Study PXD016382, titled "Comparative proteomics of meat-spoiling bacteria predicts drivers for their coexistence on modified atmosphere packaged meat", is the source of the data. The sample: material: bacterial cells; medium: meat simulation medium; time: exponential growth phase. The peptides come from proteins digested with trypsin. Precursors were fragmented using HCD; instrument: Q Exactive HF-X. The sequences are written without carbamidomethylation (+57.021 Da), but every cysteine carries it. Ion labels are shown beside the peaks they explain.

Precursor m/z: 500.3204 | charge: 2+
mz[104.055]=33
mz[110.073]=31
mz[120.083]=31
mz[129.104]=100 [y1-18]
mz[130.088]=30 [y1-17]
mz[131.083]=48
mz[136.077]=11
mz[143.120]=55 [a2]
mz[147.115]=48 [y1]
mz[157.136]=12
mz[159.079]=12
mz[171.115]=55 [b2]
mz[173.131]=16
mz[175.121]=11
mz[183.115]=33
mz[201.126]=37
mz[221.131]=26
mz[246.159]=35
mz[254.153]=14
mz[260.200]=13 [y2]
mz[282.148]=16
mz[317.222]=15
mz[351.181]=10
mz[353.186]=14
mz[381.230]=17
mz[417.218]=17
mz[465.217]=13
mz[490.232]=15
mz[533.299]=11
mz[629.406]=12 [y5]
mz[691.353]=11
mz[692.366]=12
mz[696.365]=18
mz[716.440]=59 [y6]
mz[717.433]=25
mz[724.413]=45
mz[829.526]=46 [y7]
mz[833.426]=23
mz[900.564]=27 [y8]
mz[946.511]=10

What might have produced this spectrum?
VALSQLQLK
Conf.: very high, 99%